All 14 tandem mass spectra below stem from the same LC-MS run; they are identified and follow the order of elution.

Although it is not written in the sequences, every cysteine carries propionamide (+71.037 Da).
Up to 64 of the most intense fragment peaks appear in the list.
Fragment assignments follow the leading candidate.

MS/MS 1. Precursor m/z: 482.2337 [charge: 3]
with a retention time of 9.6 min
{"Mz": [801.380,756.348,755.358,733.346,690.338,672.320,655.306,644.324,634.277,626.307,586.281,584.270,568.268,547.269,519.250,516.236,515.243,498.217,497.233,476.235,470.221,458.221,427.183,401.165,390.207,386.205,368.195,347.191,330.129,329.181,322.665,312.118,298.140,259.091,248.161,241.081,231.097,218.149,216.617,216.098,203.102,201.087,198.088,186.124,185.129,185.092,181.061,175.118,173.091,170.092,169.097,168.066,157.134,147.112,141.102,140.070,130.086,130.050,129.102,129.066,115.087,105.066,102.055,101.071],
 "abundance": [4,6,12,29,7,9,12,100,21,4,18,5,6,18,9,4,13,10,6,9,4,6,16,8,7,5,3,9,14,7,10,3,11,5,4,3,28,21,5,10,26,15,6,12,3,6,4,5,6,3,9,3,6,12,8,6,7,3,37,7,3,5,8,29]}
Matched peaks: 147.112 is y1; 218.149 is y2; 347.191 is y3; 476.235 is y4; 547.269 is y5; 644.324 is y6; 322.665 is y6^2; 186.124 is b2; 386.205 is b4; 515.243 is b5; 586.281 is b6; 801.380 is b8; 129.102 is y1-H2O; 130.086 is y1-NH3; 329.181 is y3-H2O; 458.221 is y4-H2O; 626.307 is y6-H2O; 755.358 is y7-NH3; 169.097 is b2-NH3; 368.195 is b4-H2O; 185.092 is b4-NH3^2; 497.233 is b5-H2O; 498.217 is b5-NH3; 568.268 is b6-H2O; 655.306 is b7-H2O; 173.091 is AE-CO internal; 198.088 is SQ-H2O internal; 201.087 is AE internal; 216.098 is SQ internal; 231.097 is EE-CO internal; 241.081 is EE-H2O internal; 259.091 is EE internal; 298.140 is PAE internal; 312.118 is AEE-H2O internal; 330.129 is AEE internal; 401.165 is AEEA internal; 427.183 is PAEE internal; 101.071 is Q immonium; 102.055 is E immonium
Best match: GKAEEASQPAEEAK, probability 99%

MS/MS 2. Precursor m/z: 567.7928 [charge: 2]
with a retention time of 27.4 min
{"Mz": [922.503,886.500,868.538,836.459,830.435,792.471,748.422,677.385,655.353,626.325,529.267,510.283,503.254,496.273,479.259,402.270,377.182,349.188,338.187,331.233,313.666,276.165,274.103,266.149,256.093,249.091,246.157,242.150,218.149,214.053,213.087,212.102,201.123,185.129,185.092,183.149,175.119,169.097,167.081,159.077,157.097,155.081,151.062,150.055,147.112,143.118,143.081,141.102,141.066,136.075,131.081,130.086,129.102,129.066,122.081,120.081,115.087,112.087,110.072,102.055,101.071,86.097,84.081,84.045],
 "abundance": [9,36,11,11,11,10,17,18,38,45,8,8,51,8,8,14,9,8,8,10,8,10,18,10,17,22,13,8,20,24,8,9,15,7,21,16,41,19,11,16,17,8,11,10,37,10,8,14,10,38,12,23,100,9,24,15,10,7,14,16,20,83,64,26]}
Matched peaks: 147.112 is y1; 218.149 is y2; 331.233 is y3; 402.270 is y4; 886.500 is y9; 249.091 is b2; 129.102 is y1-H2O; 130.086 is y1-NH3; 201.123 is y2-NH3; 185.092 is b2-CH4SO; 242.150 is AVA internal; 84.045 is E-H2O immonium; 84.081 is K-NH3 immonium; 86.097 is L/I immonium; 101.071 is Q immonium; 102.055 is E immonium
Best match: TM(+15.99)GEQAVALAK, probability 99%

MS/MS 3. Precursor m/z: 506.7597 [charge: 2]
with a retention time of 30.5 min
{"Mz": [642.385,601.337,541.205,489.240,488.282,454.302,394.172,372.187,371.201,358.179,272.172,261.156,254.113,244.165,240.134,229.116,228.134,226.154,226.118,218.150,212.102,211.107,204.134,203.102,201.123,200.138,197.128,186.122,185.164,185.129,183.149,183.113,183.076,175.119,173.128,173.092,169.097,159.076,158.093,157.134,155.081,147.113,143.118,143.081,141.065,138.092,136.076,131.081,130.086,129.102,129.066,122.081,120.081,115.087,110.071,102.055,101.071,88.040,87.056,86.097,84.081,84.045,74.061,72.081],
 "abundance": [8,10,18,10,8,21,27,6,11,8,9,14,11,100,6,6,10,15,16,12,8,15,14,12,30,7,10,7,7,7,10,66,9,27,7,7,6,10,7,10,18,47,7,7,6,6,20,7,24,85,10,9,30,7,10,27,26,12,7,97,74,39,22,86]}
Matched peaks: 147.113 is y1; 244.165 is y2; 454.302 is y4; 601.337 is y5; 183.076 is b2; 254.113 is b3; 129.102 is y1-H2O; 130.086 is y1-NH3; 226.154 is y2-H2O; 371.201 is y7-H2O^2; 394.172 is b5-H2O; 541.205 is b6-H2O; 84.045 is a1; 155.081 is a2; 226.118 is a3; 358.179 is M(+15.99)PI internal; 74.061 is T immonium; 84.081 is K-NH3 immonium; 86.097 is L/I immonium; 101.071 is Q immonium
Best match: (-17.03)-QAAGTM(+15.99)PIPK, probability 99%

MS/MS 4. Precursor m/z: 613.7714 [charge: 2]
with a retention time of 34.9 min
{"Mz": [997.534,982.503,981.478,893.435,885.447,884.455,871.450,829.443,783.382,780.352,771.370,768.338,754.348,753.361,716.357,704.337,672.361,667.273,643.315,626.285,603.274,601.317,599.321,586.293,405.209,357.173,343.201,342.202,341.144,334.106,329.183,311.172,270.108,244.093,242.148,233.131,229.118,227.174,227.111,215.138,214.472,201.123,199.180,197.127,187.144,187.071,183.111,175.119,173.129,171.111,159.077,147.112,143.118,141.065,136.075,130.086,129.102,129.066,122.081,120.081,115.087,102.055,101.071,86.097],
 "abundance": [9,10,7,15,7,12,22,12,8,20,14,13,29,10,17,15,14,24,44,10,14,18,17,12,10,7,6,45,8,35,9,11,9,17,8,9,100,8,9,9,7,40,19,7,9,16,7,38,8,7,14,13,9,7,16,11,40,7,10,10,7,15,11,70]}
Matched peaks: 175.119 is y1; 405.209 is y3; 667.273 is y5; 780.352 is y6; 893.435 is y7; 187.071 is b2; 334.106 is b3; 603.274 is y5-CH4SO; 716.357 is y6-CH4SO; 829.443 is y7-CH4SO; 270.108 is b3-CH4SO; 643.315 is b6-CH4SO; 159.077 is a2; 86.097 is L/I immonium; 102.055 is E immonium
Best match: DAM(+15.99)LIM(+15.99)DTER, probability 99%

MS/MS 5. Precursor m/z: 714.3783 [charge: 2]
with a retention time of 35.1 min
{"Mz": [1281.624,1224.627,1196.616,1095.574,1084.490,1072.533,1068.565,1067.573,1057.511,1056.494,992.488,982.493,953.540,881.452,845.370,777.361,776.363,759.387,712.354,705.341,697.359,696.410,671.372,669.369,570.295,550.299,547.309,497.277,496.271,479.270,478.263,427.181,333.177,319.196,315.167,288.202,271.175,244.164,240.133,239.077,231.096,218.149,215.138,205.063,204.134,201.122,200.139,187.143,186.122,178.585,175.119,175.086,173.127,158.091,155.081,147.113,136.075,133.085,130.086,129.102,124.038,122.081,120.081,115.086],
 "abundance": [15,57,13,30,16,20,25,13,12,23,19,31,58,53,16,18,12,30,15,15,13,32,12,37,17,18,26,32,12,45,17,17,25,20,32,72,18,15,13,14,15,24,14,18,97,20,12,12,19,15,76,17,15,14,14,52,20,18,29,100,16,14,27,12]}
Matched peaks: 147.113 is y1; 204.134 is y2; 333.177 is y3; 547.309 is y5; 759.387 is y7; 570.295 is b5; 669.369 is b6; 881.452 is b8; 982.493 is b9; 1095.574 is b10; 1224.627 is b11; 1281.624 is b12; 129.102 is y1-H2O; 130.086 is y1-NH3; 186.122 is y2-H2O; 315.167 is y3-H2O; 271.175 is a3; 427.181 is DVPD internal
Best match: IANRDVPDTLEGK, probability 99%

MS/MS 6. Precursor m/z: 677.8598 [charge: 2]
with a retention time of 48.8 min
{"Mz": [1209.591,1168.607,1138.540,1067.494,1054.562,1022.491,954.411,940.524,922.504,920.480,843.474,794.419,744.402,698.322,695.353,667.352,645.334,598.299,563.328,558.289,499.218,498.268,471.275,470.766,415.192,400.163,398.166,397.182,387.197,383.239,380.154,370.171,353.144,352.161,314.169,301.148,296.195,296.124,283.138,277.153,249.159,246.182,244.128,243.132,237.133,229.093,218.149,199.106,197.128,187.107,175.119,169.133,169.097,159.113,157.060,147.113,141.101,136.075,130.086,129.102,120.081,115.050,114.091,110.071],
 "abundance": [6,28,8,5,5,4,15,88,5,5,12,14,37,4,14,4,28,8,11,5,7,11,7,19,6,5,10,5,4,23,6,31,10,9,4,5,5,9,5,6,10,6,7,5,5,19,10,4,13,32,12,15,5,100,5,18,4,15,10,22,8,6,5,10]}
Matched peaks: 147.113 is y1; 246.182 is y2; 383.239 is y3; 498.268 is y4; 645.334 is y5; 744.402 is y6; 843.474 is y7; 940.524 is y8; 470.766 is y8^2; 1054.562 is y9; 1168.607 is y11; 187.107 is b2; 244.128 is b3; 301.148 is b4; 415.192 is b5; 129.102 is y1-H2O; 130.086 is y1-NH3; 922.504 is y8-H2O; 169.097 is b2-H2O; 283.138 is b4-H2O; 397.182 is b5-H2O; 398.166 is b5-NH3; 159.113 is a2; 387.197 is a5; 115.050 is GG internal; 169.133 is PV-CO internal; 197.128 is PV internal; 229.093 is GGN internal; 237.133 is HV internal; 296.195 is PVV internal; 352.161 is DHV internal; 400.163 is FDH internal; 558.289 is PVVFD internal; 695.353 is PVVFDH internal; 110.071 is H immonium; 120.081 is F immonium
Best match: SVGGNPVVFDHVK, probability 99%

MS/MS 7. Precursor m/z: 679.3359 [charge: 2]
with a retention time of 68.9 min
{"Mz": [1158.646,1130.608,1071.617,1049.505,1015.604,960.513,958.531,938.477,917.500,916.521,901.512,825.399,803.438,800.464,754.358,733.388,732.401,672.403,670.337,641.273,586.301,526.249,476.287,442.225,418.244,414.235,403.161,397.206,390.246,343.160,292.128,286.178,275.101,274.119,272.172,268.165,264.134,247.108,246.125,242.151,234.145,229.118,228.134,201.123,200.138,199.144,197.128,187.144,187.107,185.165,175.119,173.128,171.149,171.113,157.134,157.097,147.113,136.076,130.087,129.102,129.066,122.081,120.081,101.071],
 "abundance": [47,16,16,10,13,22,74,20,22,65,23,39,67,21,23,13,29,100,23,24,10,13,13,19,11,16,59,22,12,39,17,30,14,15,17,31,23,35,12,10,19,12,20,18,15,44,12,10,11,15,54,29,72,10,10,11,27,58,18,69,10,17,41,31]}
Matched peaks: 147.113 is y1; 234.145 is y2; 397.206 is y3; 526.249 is y4; 641.273 is y5; 754.358 is y6; 825.399 is y7; 938.477 is y8; 292.128 is b2; 129.102 is y1-H2O; 130.087 is y1-NH3; 1049.505 is y9-NH3; 274.119 is b2-H2O; 275.101 is b2-NH3; 403.161 is b3-NH3; 586.301 is b5-H2O; 101.071 is a1; 264.134 is a2; 670.337 is parent-H2O^2; 136.076 is Y immonium
Best match: QYQLAIDEYSK, probability 99%

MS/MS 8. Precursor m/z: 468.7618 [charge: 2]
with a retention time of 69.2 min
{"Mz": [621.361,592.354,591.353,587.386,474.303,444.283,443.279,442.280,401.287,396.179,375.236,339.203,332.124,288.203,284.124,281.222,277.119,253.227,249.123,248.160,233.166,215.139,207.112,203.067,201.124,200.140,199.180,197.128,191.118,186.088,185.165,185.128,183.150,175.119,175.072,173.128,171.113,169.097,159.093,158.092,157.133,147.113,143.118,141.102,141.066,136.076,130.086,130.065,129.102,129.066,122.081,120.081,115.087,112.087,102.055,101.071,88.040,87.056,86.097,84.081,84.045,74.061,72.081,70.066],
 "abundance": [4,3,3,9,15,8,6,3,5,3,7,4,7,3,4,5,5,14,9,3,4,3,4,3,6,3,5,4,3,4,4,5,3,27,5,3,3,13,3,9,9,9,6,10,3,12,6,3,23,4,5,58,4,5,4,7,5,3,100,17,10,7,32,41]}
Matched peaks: 175.119 is y1; 375.236 is y3; 474.303 is y4; 587.386 is y5; 203.067 is b2; 158.092 is y1-NH3; 332.124 is b3-H2O; 88.040 is a1; 175.072 is a2; 173.128 is VT-CO internal; 201.124 is VT internal; 72.081 is V immonium; 74.061 is T immonium; 86.097 is L/I immonium; 112.087 is R-NH3 immonium; 120.081 is F immonium
Best match: DSFLVTVR, probability 98%

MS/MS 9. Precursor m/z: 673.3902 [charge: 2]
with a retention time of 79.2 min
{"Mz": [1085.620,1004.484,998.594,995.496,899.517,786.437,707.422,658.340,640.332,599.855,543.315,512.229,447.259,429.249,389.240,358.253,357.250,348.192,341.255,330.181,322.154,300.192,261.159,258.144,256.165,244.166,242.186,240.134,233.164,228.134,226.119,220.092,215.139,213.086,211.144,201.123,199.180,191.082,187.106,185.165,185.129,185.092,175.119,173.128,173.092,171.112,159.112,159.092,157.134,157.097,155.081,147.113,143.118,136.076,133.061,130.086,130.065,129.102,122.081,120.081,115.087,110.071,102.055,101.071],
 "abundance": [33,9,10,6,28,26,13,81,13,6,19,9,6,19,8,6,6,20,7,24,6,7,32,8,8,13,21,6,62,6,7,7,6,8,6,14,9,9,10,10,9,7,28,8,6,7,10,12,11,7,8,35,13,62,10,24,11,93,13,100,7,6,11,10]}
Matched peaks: 147.113 is y1; 389.240 is y3; 658.340 is y6; 786.437 is y7; 899.517 is y8; 998.594 is y9; 1085.620 is y10; 543.315 is y10^2; 599.855 is y11^2; 261.159 is b2; 348.192 is b3; 447.259 is b4; 129.102 is y1-H2O; 130.086 is y1-NH3; 258.144 is y2-H2O; 640.332 is y6-H2O; 330.181 is b3-H2O; 429.249 is b4-H2O; 233.164 is a2; 155.081 is PG internal; 159.112 is SV-CO internal; 173.128 is LS-CO internal; 187.106 is SV internal; 201.123 is LS internal; 242.186 is LK internal; 300.192 is LSV internal; 341.255 is VLK internal; 102.055 is E immonium; 120.081 is F immonium
Best match: FLSVLKPGDLEK, probability 99%

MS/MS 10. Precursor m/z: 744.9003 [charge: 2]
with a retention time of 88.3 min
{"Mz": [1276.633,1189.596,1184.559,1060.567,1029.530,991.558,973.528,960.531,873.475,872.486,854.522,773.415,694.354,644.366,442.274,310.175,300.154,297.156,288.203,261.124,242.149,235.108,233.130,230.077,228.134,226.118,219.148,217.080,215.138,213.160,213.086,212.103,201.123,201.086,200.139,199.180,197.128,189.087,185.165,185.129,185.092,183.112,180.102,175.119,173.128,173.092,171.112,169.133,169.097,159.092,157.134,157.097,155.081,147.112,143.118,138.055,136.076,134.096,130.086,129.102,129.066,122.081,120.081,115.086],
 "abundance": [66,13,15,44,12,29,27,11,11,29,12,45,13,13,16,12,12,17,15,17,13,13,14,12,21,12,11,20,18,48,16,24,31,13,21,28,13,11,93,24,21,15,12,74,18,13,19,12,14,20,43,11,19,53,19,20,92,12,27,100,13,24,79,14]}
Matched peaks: 175.119 is y1; 288.203 is y2; 644.366 is y5; 773.415 is y6; 872.486 is y7; 973.528 is y8; 1060.567 is y9; 1189.596 is y10; 1276.633 is y11; 213.160 is b2; 1184.559 is b11-NH3; 185.165 is a2
Best match: LVSESTVEENILR, probability 99%

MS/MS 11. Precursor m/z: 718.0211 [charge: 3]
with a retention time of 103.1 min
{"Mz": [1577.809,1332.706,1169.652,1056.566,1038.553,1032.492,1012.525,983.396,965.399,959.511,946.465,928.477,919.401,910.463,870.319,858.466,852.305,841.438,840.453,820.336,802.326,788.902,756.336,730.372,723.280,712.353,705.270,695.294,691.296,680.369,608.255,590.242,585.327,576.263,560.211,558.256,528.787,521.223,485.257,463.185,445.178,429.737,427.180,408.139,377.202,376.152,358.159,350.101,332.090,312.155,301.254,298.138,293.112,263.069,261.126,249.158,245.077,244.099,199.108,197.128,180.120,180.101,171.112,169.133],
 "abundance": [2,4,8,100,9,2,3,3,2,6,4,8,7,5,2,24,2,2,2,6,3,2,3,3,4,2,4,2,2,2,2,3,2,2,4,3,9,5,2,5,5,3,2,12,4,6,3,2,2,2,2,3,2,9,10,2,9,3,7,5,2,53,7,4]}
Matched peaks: 377.202 is y3; 858.466 is y7; 429.737 is y7^2; 959.511 is y8; 1056.566 is y9; 528.787 is y9^2; 1169.652 is y10; 585.327 is y10^2; 1332.706 is y11; 788.902 is y13^2; 946.465 is y16^2; 261.126 is b2; 376.152 is b3; 463.185 is b4; 576.263 is b5; 691.296 is b6; 820.336 is b7; 983.396 is b8; 180.101 is y3-H2O^2; 840.453 is y7-H2O; 841.438 is y7-NH3; 1038.553 is y9-H2O; 197.128 is b2-CH4SO; 312.155 is b3-CH4SO; 445.178 is b4-H2O; 558.256 is b5-H2O; 756.336 is b7-CH4SO; 802.326 is b7-H2O; 919.401 is b8-CH4SO; 1032.492 is b9-CH4SO; 171.112 is PT-CO internal; 199.108 is PT internal; 245.077 is DE internal; 263.069 is M(+15.99)D internal; 293.112 is EY internal; 332.090 is M(+15.99)DS-H2O internal; 350.101 is M(+15.99)DS internal; 358.159 is IDE internal; 408.139 is DEY internal; 521.223 is IDEY internal; 680.369 is PTPIRD internal
Best match: LM(+15.99)DSIDEYIPTPIRDTEK, probability 99%

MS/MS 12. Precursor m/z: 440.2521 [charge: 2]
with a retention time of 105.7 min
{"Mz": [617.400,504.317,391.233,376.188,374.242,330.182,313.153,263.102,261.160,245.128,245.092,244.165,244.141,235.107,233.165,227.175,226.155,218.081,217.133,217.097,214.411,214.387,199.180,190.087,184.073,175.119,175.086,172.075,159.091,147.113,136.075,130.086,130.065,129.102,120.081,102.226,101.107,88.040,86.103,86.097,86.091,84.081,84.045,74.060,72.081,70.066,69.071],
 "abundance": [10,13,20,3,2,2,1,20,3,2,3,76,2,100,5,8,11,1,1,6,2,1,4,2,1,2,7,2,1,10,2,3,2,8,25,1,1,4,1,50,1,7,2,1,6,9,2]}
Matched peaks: 147.113 is y1; 244.165 is y2; 391.233 is y3; 504.317 is y4; 617.400 is y5; 263.102 is b2; 376.188 is b3; 129.102 is y1-H2O; 130.086 is y1-NH3; 226.155 is y2-H2O; 245.092 is b2-H2O; 88.040 is a1; 235.107 is a2; 199.180 is IL-CO internal; 217.133 is FP-CO internal; 227.175 is IL internal; 233.165 is FI-CO internal; 245.128 is FP internal; 261.160 is FI internal; 374.242 is FIL internal; 70.066 is P immonium; 84.081 is K-NH3 immonium; 86.097 is L/I immonium; 101.107 is K immonium; 120.081 is F immonium
Best match: DFILFPK, probability 99%

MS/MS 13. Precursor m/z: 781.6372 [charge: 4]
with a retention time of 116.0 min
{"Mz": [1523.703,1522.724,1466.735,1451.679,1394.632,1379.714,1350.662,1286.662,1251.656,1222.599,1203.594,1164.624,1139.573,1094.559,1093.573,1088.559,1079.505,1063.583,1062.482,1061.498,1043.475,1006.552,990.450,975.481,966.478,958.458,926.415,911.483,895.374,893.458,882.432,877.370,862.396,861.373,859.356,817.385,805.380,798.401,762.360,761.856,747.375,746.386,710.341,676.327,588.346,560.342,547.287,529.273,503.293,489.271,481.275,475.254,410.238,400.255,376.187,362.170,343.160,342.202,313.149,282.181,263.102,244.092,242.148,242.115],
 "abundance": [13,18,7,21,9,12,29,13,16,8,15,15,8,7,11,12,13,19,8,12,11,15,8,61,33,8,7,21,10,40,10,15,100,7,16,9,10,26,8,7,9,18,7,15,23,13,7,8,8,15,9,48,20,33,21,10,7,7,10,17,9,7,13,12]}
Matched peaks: 503.293 is y4; 746.386 is y6; 893.458 is y7; 1093.573 is y9; 547.287 is y9^2; 1222.599 is y10; 1394.632 is y12; 1451.679 is y13; 1522.724 is y14; 761.856 is y14^2; 882.432 is y16^2; 966.478 is y18^2; 895.374 is b9; 1079.505 is b11; 817.385 is y15-NH3^2; 242.115 is b3-H2O; 343.160 is b4-H2O; 877.370 is b9-H2O; 990.450 is b10-H2O; 1061.498 is b11-H2O; 1062.482 is b11-NH3; 282.181 is ALP internal; 410.238 is PALQ internal; 481.275 is PALQA internal; 762.360 is y14^2 13C
Best match: GTTTGYDQAIALPALQAGGDESLFNENNKK, probability 90%

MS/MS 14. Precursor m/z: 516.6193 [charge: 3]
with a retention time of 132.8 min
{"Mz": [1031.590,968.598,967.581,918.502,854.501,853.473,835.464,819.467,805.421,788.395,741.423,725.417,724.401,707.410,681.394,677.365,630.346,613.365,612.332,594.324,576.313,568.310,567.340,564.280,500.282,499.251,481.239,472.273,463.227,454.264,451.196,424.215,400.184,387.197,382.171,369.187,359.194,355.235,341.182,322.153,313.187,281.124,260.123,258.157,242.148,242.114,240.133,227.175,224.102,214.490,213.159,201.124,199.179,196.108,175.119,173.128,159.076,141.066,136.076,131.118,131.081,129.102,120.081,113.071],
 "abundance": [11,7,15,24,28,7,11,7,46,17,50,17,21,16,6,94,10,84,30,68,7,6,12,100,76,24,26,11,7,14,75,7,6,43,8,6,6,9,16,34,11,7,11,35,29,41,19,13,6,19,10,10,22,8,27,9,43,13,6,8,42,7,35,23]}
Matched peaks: 175.119 is y1; 322.153 is y2; 451.196 is y3; 564.280 is y4; 677.365 is y5; 805.421 is y6; 918.502 is y7; 1031.590 is y8; 159.076 is b2; 260.123 is b3; 630.346 is b7; 258.157 is y2-CH4SO; 387.197 is y3-CH4SO; 500.282 is y4-CH4SO; 613.365 is y5-CH4SO; 741.423 is y6-CH4SO; 788.395 is y6-NH3; 141.066 is b2-H2O; 242.114 is b3-H2O; 400.184 is b5-H2O; 499.251 is b6-H2O; 612.332 is b7-H2O; 725.417 is b8-H2O; 853.473 is b9-H2O; 131.081 is a2; 173.128 is TV-CO internal; 199.179 is LL-CO internal; 201.124 is TV internal; 213.159 is VL internal; 227.175 is LL internal; 242.148 is LQ internal; 355.235 is LLQ internal; 359.194 is TGTV internal
Best match: GTTGTVLLQLLEM(+15.99)R, probability 99%

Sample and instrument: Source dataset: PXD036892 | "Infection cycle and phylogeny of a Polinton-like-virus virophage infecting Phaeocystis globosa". Viral lysates: SDS lysis, SDS-PAGE and in-gel trypsin digestion, 60 min gradient. Cells: SDS lysis, bead beating and sonication, S-Trap in-solution trypsin digestion, 120 min gradient. Nano-LC-MS/MS on Q Exactive Plus or HF, positive mode, data-dependent HCD. The sample: method: Q Exactive HF. Protease: trypsin. The peptide ions were fragmented by HCD.